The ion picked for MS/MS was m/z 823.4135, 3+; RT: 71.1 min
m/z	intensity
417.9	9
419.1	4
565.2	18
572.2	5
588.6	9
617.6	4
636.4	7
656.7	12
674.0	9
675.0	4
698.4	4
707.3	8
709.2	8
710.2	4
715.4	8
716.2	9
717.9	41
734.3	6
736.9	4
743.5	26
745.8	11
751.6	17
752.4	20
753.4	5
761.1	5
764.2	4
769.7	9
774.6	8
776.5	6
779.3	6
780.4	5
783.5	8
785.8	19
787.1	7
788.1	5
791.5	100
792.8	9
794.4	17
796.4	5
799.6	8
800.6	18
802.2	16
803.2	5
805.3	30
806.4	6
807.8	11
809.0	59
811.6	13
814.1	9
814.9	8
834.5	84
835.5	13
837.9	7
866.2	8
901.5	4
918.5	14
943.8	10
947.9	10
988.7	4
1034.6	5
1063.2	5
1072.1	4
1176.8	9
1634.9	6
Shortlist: {"[+229.1629]-SFENSPGDLGNSSLPTAGYK[+42.0106]R": 0.99}
PTMs: a TMT 6/10/11-plex tag on the N-terminus and acetylation on K20; Molecular formula: C104[13C]4H167N28[15N]O37; Cleavages seen: 8 of 20; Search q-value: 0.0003; Source protein: Protein AF-10 (MLLT10, P55197); Residues: 432-452; Organism: Homo sapiens
Ions assigned:
- y7++, 417.9
- y4 or a3, 565.2
- b10++, 617.6
- y5, 636.4
- b4, 707.3
- b12++, 717.9
- y14++, 761.1
- b5-H2O, 776.5
- b5, 794.4
- b14-H2O++, 809.0
- y7, 834.5
- y7 M+1, 835.5
- y16++, 837.9
- b17-H2O++, 943.8
- y9, 1034.6
- b9, 1176.8
- b14, 1634.9

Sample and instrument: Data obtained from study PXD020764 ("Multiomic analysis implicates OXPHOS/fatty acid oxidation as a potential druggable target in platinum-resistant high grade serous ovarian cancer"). Source organism: Homo sapiens. Conditions of this sample: material: cells; health: high grade serous ovarian cancer; extract: acetyl-lysine peptide enrichment (acetylome); multiplexed conditions: cell line pairs (platinum-sensitive and resistant), carboplatin 8 h, 24 h or vehicle, plus bridge channel. Proteins were proteolysed with trypsin. Instrument: Orbitrap Fusion, CID. Expect fragment mass errors of up to 0.5 m/z.